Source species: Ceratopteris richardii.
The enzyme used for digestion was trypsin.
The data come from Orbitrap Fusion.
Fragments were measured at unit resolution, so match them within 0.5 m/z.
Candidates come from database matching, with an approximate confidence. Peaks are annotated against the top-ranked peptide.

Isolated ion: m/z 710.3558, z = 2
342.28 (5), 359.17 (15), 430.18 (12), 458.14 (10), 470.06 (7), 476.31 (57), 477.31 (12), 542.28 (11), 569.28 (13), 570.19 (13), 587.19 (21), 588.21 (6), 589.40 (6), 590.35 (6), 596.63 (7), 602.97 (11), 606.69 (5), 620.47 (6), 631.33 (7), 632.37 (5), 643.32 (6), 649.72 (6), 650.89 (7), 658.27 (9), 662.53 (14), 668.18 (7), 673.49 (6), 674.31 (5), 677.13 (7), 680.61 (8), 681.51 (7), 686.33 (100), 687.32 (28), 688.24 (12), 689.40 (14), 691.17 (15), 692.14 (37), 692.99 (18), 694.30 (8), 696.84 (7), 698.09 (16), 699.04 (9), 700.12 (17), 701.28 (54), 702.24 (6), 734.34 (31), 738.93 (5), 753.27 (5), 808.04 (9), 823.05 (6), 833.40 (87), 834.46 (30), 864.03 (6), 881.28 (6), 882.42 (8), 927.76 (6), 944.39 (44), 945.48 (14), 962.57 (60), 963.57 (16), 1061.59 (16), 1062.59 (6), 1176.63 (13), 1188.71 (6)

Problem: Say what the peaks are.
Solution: 476.31 y4; 589.40 y5; 686.33 y6; 833.40 y7; 962.57 y8; 1061.59 y9; 1176.63 y10; 359.17 b3; 458.14 b4; 587.19 b5; 734.34 b6; 944.39 b8; 1188.71 b10; 569.28 b5-18; 430.18 a4; 701.28 precursor-18(2+); 477.31 y4 isotope; 588.21 b5 isotope; 687.32 y6 isotope; 834.46 y7 isotope; 963.57 y8 isotope; 1062.59 y9 isotope

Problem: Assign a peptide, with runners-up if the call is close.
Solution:
  WGDVEFPLPFGR: 99%

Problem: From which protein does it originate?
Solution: ATP citrate synthase (KP509_16G069100, A0A8T2SZP0), residues 244 to 255 (not unique: other genes encoding it, 1).